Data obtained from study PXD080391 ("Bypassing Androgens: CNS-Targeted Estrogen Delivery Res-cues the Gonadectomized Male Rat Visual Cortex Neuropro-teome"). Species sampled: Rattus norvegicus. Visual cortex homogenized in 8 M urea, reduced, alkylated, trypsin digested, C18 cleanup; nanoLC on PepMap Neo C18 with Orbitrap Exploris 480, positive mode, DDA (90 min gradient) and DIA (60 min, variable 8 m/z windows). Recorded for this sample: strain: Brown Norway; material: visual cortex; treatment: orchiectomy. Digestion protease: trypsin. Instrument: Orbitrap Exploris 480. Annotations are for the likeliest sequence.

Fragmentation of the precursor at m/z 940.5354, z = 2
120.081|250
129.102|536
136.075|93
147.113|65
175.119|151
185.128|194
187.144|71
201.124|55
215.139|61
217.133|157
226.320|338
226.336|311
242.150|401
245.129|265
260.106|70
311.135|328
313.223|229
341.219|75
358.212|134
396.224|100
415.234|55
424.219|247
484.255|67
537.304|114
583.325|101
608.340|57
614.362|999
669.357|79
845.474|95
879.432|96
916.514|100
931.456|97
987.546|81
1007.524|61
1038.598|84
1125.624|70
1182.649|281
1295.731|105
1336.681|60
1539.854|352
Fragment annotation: 175.119 y1+ +R, 614.362 y5+, 1125.624 y10+, 1182.649 y11+ +G, 1295.731 y12+ +L, 1539.854 y14+ +PF, 185.128 b2+ +LA, 242.150 b3+ +G, 341.219 b4+ +V, 1038.598 b11+, 313.223 a4+, 187.144 int(LT-CO), 215.139 int(LT), 217.133 int(PF-CO), 245.129 int(PF), 358.212 int(PFL), 415.234 int(PFLG), 120.081 imm(F)
First choice: LAGVPFLGSVPLDPQLTR (99%)
Precursor error: -0.3 ppm
Explained intensity: 56%
Backbone bonds with an ion: 9 of 17
Species: Rattus norvegicus
Neutral mass: 1879.056 Da